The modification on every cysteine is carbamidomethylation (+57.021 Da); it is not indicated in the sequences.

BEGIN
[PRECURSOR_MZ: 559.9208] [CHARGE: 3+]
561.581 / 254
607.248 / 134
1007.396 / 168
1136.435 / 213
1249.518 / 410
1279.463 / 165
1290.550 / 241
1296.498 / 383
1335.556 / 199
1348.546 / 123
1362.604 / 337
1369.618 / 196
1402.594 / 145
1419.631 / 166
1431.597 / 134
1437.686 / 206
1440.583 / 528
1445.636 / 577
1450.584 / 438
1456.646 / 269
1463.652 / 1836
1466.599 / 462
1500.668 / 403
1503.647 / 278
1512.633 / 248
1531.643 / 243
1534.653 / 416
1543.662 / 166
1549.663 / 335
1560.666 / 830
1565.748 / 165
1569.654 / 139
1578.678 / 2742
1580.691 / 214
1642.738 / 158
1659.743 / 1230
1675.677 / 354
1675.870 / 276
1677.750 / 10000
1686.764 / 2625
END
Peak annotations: {"precursor": 1677.750, "y13": 1578.678, "y12": 1463.652, "y13-H2O": 1560.666, "y12-H2O": 1445.636, "y10": 1249.518, "y11": 1362.604, "a13": 1503.647, "b13": 1531.643, "y9": 1136.435}
Leading candidate: VDTILEFSQNMNTK, carrying a calcium ion in place of two protons (+37.947 Da) at an undetermined site - 0.40
Measured neutral mass: 1676.741 Da

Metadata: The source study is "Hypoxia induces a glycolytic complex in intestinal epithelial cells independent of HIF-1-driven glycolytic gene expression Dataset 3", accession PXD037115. The biological source of the sample is Homo sapiens. Conditions of this sample: strain: Caco-2; material: cells. Digestion protease: trypsin. These spectra were measured on Q Exactive. Fragments with a clear isotope pattern were recalculated as singly charged ions.